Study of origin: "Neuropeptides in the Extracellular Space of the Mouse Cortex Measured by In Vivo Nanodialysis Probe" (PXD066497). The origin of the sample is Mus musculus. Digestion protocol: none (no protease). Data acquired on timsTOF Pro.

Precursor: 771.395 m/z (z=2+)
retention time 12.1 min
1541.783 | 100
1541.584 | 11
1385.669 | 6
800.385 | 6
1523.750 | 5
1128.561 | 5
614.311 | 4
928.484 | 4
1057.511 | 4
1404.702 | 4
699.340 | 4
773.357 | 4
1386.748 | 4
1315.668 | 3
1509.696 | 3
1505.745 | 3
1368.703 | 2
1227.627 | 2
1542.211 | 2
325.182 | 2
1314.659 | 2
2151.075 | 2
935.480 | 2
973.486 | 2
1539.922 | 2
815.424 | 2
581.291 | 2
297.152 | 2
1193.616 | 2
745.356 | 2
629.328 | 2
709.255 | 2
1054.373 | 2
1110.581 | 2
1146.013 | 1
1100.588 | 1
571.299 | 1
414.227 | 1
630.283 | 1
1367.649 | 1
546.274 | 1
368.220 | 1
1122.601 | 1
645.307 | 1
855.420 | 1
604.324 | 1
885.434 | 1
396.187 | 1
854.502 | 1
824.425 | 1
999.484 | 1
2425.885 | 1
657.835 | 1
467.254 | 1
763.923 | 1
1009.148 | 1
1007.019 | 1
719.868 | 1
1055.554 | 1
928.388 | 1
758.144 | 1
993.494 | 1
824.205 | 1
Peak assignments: 297.152 b4-H2O, 467.254 b6-H2O, 614.311 b7, 657.835 y12^2+, 699.340 y6, 800.385 y7, 928.484 y8, 1057.511 y9, 1100.588 b11, 1128.561 y10, 1227.627 y11, 1314.659 y12, 1315.668 y12 isotope, 1368.703 b14-H2O, 1541.783 precursor
Rank 1: GVASVAEKTKEQASH
Chance of being right: 99%
Other candidates: -
Modified residues: none
Formula: C64H108N20O24
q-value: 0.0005
Source protein: Beta-synuclein (Sncb, Q91ZZ3)
Protein positions: 50-64
Organism: Mus musculus
Neutral mass: 1540.775 Da
Stretches of unproven order: G1-A3, K10-E11, Q12-H15